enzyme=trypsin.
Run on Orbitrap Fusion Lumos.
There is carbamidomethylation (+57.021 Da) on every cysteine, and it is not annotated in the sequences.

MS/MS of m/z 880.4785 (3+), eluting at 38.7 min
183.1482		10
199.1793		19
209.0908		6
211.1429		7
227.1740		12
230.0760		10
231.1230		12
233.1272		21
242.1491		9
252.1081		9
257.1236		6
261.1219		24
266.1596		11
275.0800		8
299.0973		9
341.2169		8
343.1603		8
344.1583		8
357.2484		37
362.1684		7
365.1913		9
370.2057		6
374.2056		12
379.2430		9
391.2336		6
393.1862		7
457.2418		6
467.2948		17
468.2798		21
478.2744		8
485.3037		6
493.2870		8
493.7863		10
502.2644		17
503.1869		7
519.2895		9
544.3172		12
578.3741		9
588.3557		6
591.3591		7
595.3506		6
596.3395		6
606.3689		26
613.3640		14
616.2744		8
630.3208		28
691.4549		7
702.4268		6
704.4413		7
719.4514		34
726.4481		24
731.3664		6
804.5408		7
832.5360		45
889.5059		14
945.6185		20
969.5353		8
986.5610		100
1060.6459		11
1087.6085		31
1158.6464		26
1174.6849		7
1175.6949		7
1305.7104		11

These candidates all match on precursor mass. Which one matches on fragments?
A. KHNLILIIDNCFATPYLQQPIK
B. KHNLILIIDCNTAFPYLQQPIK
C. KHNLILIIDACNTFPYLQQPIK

Answer: A (KHNLILIIDNCFATPYLQQPIK).

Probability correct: 99%
Explained peaks: 357.2484 is y3 | 485.3037 is y4 | 613.3640 is y5 | 726.4481 is y6 | 889.5059 is y7 | 986.5610 is y8 | 493.7863 is y8++ | 1087.6085 is y9 | 1158.6464 is y10 | 1305.7104 is y11 | 266.1596 is b2 | 493.2870 is b4 | 606.3689 is b5 | 719.4514 is b6 | 832.5360 is b7 | 945.6185 is b8 | 1060.6459 is b9 | 1174.6849 is b10 | 467.2948 is y4-H2O | 468.2798 is y4-NH3 | 596.3395 is y5-NH3 | 969.5353 is y8-NH3 | 588.3557 is b5-H2O | 702.4268 is b6-NH3 | 578.3741 is a5 | 691.4549 is a6 | 804.5408 is a7 | 183.1482 is int PI-CO | 199.1793 is int LI-CO | 211.1429 is int PI | 227.1740 is int LI | 230.0760 is int DN | 233.1272 is int PY-CO | 242.1491 is int LQ | 252.1081 is int HN | 257.1236 is int QQ | 261.1219 is int PY | 275.0800 is int NC | 341.2169 is int NLI | 343.1603 is int IDN | 344.1583 is int TPY-H2O | 362.1684 is int TPY | 365.1913 is int HNL | 370.2057 is int LQQ | 374.2056 is int PYL | 478.2744 is int HNLI | 502.2644 is int PYLQ | 503.1869 is int IDNC | 630.3208 is int PYLQQ | 1175.6949 is b10 M+1